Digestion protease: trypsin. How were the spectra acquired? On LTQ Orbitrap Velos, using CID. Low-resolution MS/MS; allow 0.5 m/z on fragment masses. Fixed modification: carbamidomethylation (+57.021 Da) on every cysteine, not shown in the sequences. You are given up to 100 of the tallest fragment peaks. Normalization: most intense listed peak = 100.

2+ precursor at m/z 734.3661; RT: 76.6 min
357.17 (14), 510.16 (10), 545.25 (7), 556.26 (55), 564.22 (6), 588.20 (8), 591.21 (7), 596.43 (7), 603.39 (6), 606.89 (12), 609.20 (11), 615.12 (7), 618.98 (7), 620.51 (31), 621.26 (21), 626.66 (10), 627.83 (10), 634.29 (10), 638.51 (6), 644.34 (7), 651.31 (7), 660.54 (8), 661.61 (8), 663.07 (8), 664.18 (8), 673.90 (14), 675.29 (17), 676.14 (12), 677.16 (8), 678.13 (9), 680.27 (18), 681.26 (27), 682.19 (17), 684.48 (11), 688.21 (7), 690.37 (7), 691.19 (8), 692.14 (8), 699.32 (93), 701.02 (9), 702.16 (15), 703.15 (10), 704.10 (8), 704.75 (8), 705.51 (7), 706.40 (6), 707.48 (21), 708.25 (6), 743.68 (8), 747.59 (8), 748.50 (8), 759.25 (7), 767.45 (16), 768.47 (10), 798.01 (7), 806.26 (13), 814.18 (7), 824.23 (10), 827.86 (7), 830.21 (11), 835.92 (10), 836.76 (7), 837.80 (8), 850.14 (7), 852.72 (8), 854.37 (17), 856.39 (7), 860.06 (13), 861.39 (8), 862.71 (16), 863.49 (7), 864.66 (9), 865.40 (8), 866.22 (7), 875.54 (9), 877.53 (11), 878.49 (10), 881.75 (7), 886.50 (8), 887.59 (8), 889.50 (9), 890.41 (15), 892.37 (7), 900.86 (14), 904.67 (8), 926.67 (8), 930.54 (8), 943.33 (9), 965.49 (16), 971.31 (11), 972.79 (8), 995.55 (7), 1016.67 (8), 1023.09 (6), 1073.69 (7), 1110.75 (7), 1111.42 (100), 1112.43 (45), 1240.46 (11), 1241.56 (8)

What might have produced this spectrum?
NLEPCSSAVDTLR[Label:13C(6)] 99%

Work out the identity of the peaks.
357.17 b3, 510.16 y4, 556.26 y10^2+, 591.21 y5-H2O, 609.20 y5, 620.51 y11^2+, 680.27 y6, 701.02 b6, 767.45 y7, 768.47 y7 iso1, 854.37 y8, 1111.42 y10, 1112.43 y10 iso1, 1240.46 y11, 1241.56 y11 iso1

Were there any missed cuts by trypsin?
No site was missed.